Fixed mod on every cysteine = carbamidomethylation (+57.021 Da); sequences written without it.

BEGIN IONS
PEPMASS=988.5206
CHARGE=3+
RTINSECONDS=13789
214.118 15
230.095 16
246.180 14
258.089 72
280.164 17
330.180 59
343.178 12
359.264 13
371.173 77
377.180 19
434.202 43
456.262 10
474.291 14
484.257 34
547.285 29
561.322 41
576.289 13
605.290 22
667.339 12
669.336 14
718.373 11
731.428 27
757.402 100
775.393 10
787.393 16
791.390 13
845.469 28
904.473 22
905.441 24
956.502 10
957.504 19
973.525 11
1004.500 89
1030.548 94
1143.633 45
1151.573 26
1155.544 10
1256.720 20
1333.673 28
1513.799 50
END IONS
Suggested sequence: [Carbamyl]-GLYGIKDDVFLSVPCILGQNGISDLVK (almost certain)
Elemental formula: C133H215N33O41S
Theoretical neutral mass: 2962.5474 Da
Error: -2.5 ppm
Cleavages seen: 18 of 26
Protein's organism: Homo sapiens
Neutral mass: 2962.540 Da
Residues whose order the peaks leave open: G1-L2, K6-D8, L11-V13, P14-C15, G21-I22, V26-K27
Assigned peaks: 214.118 is b2, 230.095 is internal PC-28, 246.180 is y2, 258.089 is internal PC, 359.264 is y3, 371.173 is internal PCI, 377.180 is b3, 434.202 is b4, 474.291 is y4, 484.257 is internal PCIL, 547.285 is b5, 561.322 is y5, 576.289 is b10^2, 667.339 is b12-18^2, 669.336 is internal PCILGQ, 731.428 is y7, 757.402 is y14^2, 845.469 is y8, 905.441 is b8, 956.502 is y9-17, 973.525 is y9, 1004.500 is b9, 1030.548 is y10, 1143.633 is y11, 1151.573 is b10, 1256.720 is y12, 1333.673 is b12-18, 1513.799 is y14

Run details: organism=Homo sapiens. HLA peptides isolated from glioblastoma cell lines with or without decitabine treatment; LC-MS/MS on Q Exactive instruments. Recorded for this sample: material: glioblastoma cell line cells. Ion dissociation was performed by HCD.